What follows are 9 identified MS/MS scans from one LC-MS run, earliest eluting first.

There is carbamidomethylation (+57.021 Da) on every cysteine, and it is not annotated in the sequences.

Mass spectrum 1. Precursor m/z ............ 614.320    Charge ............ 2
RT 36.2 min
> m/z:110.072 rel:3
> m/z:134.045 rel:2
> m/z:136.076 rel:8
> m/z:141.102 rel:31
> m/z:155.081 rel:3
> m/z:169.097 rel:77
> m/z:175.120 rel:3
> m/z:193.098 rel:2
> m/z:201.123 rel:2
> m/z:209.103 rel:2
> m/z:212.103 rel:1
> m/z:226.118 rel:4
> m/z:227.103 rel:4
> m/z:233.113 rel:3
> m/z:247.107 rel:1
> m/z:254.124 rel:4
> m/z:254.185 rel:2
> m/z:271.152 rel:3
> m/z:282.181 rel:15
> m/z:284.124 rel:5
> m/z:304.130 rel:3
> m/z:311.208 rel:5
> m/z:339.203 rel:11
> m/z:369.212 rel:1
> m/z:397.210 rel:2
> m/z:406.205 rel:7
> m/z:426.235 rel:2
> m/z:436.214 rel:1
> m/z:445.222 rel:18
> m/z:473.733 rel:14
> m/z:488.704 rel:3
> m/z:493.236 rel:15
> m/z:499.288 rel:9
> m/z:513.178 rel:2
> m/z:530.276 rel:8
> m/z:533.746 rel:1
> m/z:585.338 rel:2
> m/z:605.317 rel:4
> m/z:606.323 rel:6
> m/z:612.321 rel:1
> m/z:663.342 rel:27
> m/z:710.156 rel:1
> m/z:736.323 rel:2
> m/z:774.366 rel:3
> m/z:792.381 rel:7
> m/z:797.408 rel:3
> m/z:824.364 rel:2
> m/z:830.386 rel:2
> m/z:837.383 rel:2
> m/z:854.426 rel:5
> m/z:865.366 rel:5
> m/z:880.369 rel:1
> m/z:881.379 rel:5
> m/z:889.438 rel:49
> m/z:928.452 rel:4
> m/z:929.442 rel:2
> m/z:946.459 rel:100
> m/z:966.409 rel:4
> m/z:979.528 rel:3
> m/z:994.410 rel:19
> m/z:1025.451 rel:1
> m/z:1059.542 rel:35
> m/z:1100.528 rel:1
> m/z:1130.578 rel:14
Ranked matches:
- PAIGPEGLSGSSR, probability 99%
Neutral mass: 1226.625 Da
Labelled peaks: y1 at 175.120; y4 at 406.205; y5 at 493.236; y6 at 606.323; y7 at 663.342; y8 at 792.381; y9 at 889.438; y9²⁺ at 445.222; y10 at 946.459; y10²⁺ at 473.733; y11 at 1059.542; y11²⁺ at 530.276; y12 at 1130.578; b2 at 169.097; b3 at 282.181; b4 at 339.203; y9-H2O²⁺ at 436.214; y10-H2O at 928.452; a2 at 141.102; a3 at 254.185; a4 at 311.208; p-H2O²⁺ at 605.317; int GP at 155.081; int LS at 201.123; int PE at 227.103; int GPE at 284.124; int IGPE at 397.210

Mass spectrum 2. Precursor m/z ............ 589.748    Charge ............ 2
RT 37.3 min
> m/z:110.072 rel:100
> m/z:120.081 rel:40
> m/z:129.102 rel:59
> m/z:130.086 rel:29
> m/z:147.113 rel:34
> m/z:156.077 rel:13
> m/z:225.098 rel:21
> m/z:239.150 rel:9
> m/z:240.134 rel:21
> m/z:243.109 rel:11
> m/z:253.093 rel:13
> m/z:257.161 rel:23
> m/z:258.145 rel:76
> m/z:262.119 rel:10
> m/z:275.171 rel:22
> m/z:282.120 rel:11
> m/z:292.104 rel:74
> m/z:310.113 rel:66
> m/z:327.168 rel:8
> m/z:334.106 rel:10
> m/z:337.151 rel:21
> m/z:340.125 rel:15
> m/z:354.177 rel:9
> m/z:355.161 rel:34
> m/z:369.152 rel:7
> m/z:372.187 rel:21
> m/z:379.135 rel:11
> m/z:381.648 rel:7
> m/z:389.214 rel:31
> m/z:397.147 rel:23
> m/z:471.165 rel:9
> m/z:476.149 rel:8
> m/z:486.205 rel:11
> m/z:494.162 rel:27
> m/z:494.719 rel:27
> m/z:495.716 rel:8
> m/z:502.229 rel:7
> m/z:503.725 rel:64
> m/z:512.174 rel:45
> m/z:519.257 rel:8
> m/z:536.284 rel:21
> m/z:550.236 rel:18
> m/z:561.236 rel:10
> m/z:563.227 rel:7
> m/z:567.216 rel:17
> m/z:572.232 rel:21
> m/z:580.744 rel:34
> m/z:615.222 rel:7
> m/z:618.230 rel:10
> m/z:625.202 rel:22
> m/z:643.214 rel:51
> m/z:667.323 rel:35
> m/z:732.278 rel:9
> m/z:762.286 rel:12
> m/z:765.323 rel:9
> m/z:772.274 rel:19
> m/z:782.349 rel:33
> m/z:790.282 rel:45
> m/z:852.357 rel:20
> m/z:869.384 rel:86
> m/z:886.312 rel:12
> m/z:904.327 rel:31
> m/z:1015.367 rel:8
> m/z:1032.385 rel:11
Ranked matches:
- GDHSDMFNQK, probability 99%
Neutral mass: 1177.481 Da
Labelled peaks: y1 at 147.113; y2 at 275.171; y3 at 389.214; y4 at 536.284; y5 at 667.323; y6 at 782.349; y7 at 869.384; y8²⁺ at 503.725; y9²⁺ at 561.236; b3 at 310.113; b4 at 397.147; b5 at 512.174; b6 at 643.214; b7 at 790.282; b8 at 904.327; b9 at 1032.385; y1-H2O at 129.102; y1-NH3 at 130.086; y2-H2O at 257.161; y2-NH3 at 258.145; y3-NH3 at 372.187; y4-NH3 at 519.257; y6-NH3 at 765.323; y7-NH3 at 852.357; y8-H2O²⁺ at 494.719; b3-H2O at 292.104; b4-H2O at 379.135; b5-H2O at 494.162; b6-H2O at 625.202; b7-H2O at 772.274; b8-H2O at 886.312; a3 at 282.120; a4 at 369.152; a6 at 615.222; a7 at 762.286; p-H2O²⁺ at 580.744; int HS at 225.098; int NQ at 243.109; int DH at 253.093; int FN at 262.119; int SDM at 334.106; int DHS at 340.125; int HSDM at 471.165; imm H at 110.072; imm F at 120.081

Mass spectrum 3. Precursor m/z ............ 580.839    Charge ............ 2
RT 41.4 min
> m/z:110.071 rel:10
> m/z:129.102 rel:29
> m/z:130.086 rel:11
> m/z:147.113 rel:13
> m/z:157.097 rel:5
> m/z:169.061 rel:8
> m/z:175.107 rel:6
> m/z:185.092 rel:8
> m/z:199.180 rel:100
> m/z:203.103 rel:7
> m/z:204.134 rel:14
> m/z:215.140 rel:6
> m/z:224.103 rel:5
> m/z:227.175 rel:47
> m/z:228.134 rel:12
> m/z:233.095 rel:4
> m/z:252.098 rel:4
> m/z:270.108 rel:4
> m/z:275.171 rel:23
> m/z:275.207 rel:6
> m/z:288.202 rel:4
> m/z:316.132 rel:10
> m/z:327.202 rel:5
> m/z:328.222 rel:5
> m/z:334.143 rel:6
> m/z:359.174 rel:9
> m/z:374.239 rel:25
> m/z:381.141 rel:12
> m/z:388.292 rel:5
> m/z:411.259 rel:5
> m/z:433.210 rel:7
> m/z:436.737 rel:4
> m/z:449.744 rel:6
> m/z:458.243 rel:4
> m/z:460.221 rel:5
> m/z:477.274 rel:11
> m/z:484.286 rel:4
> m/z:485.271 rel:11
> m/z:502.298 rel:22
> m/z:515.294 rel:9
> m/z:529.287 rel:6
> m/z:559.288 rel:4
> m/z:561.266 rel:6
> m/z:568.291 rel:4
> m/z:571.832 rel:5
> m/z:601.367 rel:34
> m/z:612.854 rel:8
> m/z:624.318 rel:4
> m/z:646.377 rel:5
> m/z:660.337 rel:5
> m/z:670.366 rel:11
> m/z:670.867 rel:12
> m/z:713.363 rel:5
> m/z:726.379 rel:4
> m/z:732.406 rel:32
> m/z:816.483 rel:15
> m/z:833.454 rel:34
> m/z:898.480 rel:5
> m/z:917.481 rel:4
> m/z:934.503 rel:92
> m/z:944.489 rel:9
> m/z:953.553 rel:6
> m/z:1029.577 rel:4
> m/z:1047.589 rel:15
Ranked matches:
- ILTTMVQVAGK, probability 99%
Neutral mass: 1159.663 Da
Labelled peaks: y1 at 147.113; y2 at 204.134; y3 at 275.171; y4 at 374.239; y5 at 502.298; y6 at 601.367; y7 at 732.406; y8 at 833.454; y9 at 934.503; y10 at 1047.589; b2 at 227.175; b3 at 328.222; y1-H2O at 129.102; y1-NH3 at 130.086; y5-NH3 at 485.271; y9-NH3 at 917.481; y10-H2O at 1029.577; y10-H2O²⁺ at 515.294; b4-H2O at 411.259; a2 at 199.180; p-H2O²⁺ at 571.832; int TT-CO at 175.107; int TT-H2O at 185.092; int TT at 203.103; int LT at 215.140; int VQ at 228.134; int TM at 233.095; int TTM-H2O at 316.132; int VQV at 327.202; int TTM at 334.143; int MVQ at 359.174; int TTMV at 433.210; int MVQV at 458.243; int TMVQ at 460.221

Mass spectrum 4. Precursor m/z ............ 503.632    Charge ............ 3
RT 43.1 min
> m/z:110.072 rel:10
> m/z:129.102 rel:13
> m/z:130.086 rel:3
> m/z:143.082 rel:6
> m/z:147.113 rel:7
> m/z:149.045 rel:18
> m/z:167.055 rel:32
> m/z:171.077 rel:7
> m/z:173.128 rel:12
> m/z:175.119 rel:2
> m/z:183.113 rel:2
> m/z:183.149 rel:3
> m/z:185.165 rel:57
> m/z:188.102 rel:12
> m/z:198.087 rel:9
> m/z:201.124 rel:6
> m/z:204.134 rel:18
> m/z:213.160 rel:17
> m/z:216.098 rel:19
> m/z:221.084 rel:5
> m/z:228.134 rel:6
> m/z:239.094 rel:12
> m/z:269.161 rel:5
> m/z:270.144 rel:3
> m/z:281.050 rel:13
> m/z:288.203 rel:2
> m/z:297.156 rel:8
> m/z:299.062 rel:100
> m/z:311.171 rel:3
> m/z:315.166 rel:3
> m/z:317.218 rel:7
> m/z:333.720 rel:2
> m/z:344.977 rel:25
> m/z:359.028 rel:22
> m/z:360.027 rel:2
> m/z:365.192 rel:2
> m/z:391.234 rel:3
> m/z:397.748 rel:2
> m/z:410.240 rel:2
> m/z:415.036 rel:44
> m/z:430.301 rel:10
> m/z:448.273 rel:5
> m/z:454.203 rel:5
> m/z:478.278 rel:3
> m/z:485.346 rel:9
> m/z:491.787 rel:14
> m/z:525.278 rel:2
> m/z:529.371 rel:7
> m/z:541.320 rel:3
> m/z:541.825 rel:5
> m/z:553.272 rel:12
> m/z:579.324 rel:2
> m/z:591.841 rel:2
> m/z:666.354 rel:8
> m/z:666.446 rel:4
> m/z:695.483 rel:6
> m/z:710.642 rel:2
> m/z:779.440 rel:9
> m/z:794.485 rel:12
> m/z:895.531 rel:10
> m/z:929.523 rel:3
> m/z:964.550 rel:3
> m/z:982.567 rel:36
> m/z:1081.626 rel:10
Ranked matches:
- VLNTVSTGAHVLLGK, probability 99%
Neutral mass: 1507.874 Da
Labelled peaks: y1 at 147.113; y2 at 204.134; y3 at 317.218; y4 at 430.301; y5 at 529.371; y6²⁺ at 333.720; y8 at 794.485; y8²⁺ at 397.748; y9 at 895.531; y9²⁺ at 448.273; y10 at 982.567; y10²⁺ at 491.787; y11 at 1081.626; y11²⁺ at 541.320; y12²⁺ at 591.841; b2 at 213.160; y1-H2O at 129.102; y1-NH3 at 130.086; y10-H2O at 964.550; b4-H2O at 410.240; a2 at 185.165; int NTV-H2O at 297.156; int NTV at 315.166; int GAHV at 365.192; imm H at 110.072

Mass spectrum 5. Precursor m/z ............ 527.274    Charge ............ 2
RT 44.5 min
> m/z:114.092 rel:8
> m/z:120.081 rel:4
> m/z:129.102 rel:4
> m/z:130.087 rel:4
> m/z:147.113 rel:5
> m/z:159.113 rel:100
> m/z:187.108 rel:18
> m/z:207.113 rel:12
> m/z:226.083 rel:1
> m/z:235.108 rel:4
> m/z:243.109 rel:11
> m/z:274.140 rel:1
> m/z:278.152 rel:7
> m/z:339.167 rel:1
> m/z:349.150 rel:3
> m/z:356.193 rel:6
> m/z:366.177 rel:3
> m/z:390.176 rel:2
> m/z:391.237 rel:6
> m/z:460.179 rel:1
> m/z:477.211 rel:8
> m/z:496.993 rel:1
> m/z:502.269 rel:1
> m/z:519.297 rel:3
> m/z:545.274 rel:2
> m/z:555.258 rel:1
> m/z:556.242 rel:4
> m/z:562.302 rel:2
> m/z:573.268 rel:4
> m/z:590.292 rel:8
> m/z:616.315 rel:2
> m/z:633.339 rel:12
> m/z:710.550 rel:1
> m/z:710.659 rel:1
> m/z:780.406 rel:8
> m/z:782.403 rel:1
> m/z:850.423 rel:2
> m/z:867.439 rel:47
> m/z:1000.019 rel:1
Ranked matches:
- SVSFNQLMK, probability 99%
Neutral mass: 1052.533 Da
Labelled peaks: y1 at 147.113; y2 at 278.152; y3 at 391.237; y4 at 519.297; y5 at 633.339; y6 at 780.406; y7 at 867.439; b2 at 187.108; b3 at 274.140; y1-H2O at 129.102; y1-NH3 at 130.087; y4-NH3 at 502.269; y5-NH3 at 616.315; a2 at 159.113; int SF-CO at 207.113; int SF at 235.108; int NQ at 243.109; int SFN at 349.150; int NQL at 356.193; int FNQ at 390.176; int SFNQ at 477.211; imm F at 120.081

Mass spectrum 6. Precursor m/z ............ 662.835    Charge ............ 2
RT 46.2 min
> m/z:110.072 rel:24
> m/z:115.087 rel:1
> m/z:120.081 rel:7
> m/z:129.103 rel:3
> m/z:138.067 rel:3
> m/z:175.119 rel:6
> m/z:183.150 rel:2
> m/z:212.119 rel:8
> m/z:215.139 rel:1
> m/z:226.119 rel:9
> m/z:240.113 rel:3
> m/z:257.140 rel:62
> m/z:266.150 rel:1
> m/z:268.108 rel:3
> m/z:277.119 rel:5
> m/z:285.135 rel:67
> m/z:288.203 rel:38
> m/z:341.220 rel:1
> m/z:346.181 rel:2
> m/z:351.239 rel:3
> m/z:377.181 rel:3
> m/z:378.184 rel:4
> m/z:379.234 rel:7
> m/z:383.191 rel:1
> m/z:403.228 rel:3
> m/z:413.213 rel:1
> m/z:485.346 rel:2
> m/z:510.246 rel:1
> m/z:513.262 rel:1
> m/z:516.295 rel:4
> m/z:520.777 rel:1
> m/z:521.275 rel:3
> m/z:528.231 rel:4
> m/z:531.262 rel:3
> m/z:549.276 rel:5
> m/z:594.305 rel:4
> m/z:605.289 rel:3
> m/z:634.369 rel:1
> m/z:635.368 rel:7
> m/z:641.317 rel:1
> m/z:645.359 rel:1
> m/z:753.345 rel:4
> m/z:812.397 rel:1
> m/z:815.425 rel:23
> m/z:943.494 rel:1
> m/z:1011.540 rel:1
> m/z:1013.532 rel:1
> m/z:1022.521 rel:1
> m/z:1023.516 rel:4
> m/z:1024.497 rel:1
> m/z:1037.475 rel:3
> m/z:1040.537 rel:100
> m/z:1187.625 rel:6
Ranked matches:
- HFPQPLSDDIR, probability 99%
Neutral mass: 1323.655 Da
Labelled peaks: y1 at 175.119; y2 at 288.203; y3 at 403.228; y5 at 605.289; y7 at 815.425; y9 at 1040.537; y9²⁺ at 520.777; y10²⁺ at 594.305; b2 at 285.135; b4 at 510.246; b9 at 1037.475; y9-H2O at 1022.521; y9-NH3 at 1023.516; a2 at 257.140; int PQ at 226.119; int PLSDD at 528.231; int PLSDDI at 641.317; imm H at 110.072; imm F at 120.081

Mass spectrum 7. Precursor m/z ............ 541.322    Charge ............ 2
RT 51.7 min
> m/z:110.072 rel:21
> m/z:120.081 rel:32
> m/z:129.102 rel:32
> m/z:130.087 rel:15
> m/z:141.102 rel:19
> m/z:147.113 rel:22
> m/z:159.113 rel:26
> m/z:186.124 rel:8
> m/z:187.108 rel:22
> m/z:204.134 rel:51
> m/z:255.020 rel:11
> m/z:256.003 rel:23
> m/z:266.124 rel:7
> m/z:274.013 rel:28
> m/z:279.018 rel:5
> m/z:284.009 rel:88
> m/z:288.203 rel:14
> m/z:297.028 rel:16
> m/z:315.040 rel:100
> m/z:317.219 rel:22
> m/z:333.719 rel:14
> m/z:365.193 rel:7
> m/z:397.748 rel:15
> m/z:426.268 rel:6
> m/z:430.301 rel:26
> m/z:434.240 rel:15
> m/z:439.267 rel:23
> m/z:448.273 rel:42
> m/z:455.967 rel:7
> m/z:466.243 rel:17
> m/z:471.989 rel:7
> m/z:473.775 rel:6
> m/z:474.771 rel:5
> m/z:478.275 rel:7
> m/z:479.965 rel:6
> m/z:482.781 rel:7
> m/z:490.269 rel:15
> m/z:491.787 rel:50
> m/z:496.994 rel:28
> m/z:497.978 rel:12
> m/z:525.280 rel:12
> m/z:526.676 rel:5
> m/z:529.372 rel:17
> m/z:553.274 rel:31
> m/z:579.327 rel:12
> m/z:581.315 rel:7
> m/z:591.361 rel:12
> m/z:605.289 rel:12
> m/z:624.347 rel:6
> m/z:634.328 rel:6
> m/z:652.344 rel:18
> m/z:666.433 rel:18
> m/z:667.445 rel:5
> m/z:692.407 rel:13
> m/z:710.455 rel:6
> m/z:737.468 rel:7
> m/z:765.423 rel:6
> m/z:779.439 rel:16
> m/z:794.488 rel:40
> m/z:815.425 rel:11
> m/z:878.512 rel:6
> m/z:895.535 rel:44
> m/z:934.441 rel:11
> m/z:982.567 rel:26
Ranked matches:
- VSTGAHVLLGK, probability 99%
Neutral mass: 1080.629 Da
Labelled peaks: y1 at 147.113; y2 at 204.134; y3 at 317.219; y4 at 430.301; y5 at 529.372; y6 at 666.433; y6²⁺ at 333.719; y7 at 737.468; y8 at 794.488; y8²⁺ at 397.748; y9 at 895.535; y9²⁺ at 448.273; y10 at 982.567; y10²⁺ at 491.787; b2 at 187.108; b6 at 553.274; b7 at 652.344; b8 at 765.423; b9 at 878.512; y1-H2O at 129.102; y1-NH3 at 130.087; y2-H2O at 186.124; y9-H2O²⁺ at 439.267; y10-H2O²⁺ at 482.781; b7-H2O at 634.328; a2 at 159.113; a6 at 525.280; a7 at 624.347; int GAH at 266.124; int GAHV at 365.193; imm H at 110.072

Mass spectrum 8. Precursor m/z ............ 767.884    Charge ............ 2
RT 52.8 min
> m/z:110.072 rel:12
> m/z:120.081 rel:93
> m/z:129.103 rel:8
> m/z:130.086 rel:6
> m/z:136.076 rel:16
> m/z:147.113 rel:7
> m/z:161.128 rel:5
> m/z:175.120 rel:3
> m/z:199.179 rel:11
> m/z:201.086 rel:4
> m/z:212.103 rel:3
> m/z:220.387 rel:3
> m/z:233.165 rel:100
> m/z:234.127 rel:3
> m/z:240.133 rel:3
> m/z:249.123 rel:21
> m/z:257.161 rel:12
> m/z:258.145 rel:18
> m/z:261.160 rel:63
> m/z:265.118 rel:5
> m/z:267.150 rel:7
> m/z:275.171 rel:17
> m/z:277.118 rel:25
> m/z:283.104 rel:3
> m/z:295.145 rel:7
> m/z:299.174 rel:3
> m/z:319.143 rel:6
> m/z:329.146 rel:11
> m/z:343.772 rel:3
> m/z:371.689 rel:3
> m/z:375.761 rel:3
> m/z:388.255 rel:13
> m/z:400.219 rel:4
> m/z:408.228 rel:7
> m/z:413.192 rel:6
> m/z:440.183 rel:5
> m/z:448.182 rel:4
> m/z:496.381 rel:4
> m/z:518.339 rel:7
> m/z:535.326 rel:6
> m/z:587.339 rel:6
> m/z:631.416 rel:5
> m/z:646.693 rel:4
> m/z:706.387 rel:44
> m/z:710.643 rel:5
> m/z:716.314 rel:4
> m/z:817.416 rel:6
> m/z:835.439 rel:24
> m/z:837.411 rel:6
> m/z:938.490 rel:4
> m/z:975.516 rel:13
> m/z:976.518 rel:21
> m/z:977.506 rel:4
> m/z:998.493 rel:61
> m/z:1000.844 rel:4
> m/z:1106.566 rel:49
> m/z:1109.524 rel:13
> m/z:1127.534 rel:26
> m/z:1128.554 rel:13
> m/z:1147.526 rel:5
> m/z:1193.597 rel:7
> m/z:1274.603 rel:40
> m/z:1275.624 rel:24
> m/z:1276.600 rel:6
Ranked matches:
- LFFEYEGNFIQK, probability 99%
Neutral mass: 1533.753 Da
Labelled peaks: y1 at 147.113; y2 at 275.171; y3 at 388.255; y4 at 535.326; y6 at 706.387; y7 at 835.439; y8 at 998.493; y9 at 1127.534; y10 at 1274.603; b2 at 261.160; b3 at 408.228; b9 at 1147.526; y1-H2O at 129.103; y1-NH3 at 130.086; y2-H2O at 257.161; y2-NH3 at 258.145; y7-H2O at 817.416; y9-H2O at 1109.524; a2 at 233.165; int FE-CO at 249.123; int FF-CO at 267.150; int FE at 277.118; int FF at 295.145; int GNF at 319.143; int FEY at 440.183; int EGNF at 448.182; imm F at 120.081; imm Y at 136.076

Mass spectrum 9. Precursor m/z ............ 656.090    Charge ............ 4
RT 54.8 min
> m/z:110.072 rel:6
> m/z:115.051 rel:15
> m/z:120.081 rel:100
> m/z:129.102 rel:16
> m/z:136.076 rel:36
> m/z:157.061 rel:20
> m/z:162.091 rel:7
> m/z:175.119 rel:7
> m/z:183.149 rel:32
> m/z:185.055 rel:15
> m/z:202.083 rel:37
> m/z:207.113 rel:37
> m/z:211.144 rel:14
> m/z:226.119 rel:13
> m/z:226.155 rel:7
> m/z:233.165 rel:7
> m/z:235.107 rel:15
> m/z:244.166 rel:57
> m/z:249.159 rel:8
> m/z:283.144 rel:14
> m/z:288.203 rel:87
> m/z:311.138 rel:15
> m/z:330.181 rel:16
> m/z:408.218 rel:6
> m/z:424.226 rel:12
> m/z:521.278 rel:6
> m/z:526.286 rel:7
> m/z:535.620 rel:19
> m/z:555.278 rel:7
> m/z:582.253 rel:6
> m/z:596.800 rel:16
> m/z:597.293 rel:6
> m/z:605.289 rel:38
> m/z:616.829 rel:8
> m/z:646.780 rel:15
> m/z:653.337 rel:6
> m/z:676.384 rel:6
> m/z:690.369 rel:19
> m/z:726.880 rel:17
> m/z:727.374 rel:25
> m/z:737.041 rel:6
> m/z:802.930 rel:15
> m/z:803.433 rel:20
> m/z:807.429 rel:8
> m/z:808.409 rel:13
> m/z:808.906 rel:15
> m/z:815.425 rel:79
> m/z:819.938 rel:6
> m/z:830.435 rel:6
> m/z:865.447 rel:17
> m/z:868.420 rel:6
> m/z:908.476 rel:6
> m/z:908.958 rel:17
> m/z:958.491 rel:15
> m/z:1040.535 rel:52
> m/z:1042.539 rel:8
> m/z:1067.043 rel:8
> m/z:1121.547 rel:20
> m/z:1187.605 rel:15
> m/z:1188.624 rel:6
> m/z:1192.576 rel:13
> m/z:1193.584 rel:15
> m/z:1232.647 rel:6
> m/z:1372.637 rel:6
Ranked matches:
- [Acetyl]-FPIMKFSLYFLAYEDKNDIPK, probability 90%
Neutral mass: 2620.331 Da
Labelled peaks: y2 at 244.166; y8 at 958.491; y9 at 1121.547; y10 at 1192.576; y10²⁺ at 596.800; y11²⁺ at 653.337; y12²⁺ at 726.880; y13²⁺ at 808.409; y15²⁺ at 908.476; b5²⁺ at 330.181; y1-H2O at 129.102; y2-H2O at 226.155; b17-NH3²⁺ at 1067.043; a1 at 162.091; int LYF at 424.226; imm F at 120.081; imm Y at 136.076; y13²⁺+i at 808.906; y10+i at 1193.584

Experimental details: Origin (species): Homo sapiens. The peptide ions were fragmented by HCD.